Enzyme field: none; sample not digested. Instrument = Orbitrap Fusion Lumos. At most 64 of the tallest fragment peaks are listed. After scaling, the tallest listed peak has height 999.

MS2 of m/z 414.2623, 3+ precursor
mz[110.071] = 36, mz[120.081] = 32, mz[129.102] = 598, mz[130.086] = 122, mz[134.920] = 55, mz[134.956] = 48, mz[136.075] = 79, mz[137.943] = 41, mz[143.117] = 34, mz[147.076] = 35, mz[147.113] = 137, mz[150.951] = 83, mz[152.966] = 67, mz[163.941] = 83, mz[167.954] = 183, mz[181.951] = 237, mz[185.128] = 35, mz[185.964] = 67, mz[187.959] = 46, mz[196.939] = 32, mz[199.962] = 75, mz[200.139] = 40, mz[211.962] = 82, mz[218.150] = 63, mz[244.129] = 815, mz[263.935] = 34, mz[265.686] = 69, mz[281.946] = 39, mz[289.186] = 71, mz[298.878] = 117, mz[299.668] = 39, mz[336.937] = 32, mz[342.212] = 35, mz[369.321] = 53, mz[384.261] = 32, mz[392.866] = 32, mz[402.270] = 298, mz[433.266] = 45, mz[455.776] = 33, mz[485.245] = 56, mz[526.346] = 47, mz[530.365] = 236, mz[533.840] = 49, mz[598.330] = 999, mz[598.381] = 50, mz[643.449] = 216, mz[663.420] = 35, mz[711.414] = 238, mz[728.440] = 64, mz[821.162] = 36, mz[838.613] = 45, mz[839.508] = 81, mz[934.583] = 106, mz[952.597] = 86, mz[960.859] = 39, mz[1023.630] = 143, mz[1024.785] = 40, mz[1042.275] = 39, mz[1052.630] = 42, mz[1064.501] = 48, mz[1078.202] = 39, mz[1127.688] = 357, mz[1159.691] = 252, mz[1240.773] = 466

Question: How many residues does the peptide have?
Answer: Peptide length = 11 residues.

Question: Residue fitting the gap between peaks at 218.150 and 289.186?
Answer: A difference of 71.036 is observed; it matches alanine (A), residue mass 71.037.

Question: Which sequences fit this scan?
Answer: IVRNDIKLAAK
ID confidence: 0.99

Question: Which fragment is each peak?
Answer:
147.113  y1+
218.150  y2+
289.186  y3+
402.270  y4+
530.365  y5+
265.686  y5++
643.449  y6+
1127.688  y10+
598.330  b5+
299.668  b5++
711.414  b6+
839.508  b7+
952.597  b8+
1023.630  b9+
129.102  y1-H2O+
130.086  y1-NH3+
200.139  y2-H2O+
384.261  y4-H2O+
934.583  b8-H2O+
1240.773  p+
185.128  internal LA
485.245  internal VRND

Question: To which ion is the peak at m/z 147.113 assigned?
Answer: Peak m/z 147.113 -> y1+: the last residue (K), charge 1+.

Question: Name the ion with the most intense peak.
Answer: It is b5+ at m/z 598.330: the first 5 residues (IVRND), charge 1+.